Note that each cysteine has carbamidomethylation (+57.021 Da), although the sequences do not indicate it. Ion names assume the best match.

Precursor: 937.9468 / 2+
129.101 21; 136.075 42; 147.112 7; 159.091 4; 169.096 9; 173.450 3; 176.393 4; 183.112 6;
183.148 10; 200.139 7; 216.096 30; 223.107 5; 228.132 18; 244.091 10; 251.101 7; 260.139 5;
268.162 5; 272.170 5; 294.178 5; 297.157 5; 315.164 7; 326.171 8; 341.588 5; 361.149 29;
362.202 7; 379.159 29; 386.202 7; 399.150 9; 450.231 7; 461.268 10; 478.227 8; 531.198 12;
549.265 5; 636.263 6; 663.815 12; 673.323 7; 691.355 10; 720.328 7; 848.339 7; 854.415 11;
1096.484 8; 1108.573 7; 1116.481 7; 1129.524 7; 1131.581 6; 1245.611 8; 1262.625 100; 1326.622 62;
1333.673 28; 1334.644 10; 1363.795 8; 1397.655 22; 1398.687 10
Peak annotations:
y11-CH4SO: 1262.625
y11: 1326.622
imm Y: 136.075
b3: 379.159
b3-H2O: 361.149
y12: 1397.655
y1-H2O: 129.101
y11^2: 663.815
y7: 854.415
y6: 691.355
y4: 461.268
PLD internal: 326.171
b4: 478.227
SQVA internal: 386.202
y9: 1116.481
SQV internal: 315.164
y3: 362.202
a4: 450.231
b2: 251.101
y1: 147.112
PLDM[+15.9949]Y internal: 636.263
b5: 549.265
SQV-H2O internal: 297.157
a2: 223.107
VAP internal: 268.162
Match: YSQVAPLDM[+15.9949]YTEVNTK (99%)
Modifications: oxidation on M9; Monoisotopic mass: 1873.8768 Da; Precursor error: +1.2 ppm; Explained intensity: 63%; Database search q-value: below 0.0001; Protein: E4.2.1.2A (MEDL_34923, A0A8S3SXM3); Taxon: Mytilus edulis

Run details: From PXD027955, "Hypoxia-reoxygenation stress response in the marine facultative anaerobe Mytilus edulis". Sample from Mytilus edulis. The protein sample was treated with trypsin for digestion. Data were collected on Q Exactive.